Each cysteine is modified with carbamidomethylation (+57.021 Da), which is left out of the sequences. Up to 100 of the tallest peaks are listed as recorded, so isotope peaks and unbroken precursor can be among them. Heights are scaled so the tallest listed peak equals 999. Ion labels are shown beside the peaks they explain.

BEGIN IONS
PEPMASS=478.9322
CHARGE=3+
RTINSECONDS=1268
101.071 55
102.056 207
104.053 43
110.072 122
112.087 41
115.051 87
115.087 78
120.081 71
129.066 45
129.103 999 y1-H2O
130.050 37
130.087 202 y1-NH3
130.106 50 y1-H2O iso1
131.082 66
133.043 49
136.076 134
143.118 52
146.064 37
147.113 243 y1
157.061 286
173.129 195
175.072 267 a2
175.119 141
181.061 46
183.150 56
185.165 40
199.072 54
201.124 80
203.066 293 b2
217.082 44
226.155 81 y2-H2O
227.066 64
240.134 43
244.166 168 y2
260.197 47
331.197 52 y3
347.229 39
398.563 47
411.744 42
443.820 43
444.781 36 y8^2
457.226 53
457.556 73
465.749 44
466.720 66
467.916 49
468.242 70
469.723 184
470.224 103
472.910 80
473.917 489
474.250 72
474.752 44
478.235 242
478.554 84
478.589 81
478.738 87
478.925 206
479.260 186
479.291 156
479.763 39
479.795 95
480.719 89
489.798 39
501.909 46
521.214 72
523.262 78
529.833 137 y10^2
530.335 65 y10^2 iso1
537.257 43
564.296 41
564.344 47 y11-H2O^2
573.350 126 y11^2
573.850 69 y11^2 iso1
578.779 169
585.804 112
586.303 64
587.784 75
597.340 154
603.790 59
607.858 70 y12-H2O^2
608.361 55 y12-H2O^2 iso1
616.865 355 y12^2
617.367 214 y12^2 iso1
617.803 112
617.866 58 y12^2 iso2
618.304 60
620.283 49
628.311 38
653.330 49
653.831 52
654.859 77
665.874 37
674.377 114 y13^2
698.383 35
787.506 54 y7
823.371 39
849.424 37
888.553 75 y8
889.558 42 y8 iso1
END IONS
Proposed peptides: {"SDSSGLTSLKKSPK": "firm, 99%"}
Calculated monoisotopic mass: 1433.7726 Da
Source protein: Nucleolar protein 8 (NOL8, Q76FK4)
Residues: 712-725
Species: Homo sapiens

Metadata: Origin (species): Homo sapiens. Sample details: strain: K562; material: nuclear fraction; extract: total protein; method: nanoLC-MS/MS Q Exactive Plus, data-dependent. Protein digestion was performed with trypsin. Fragmented by HCD.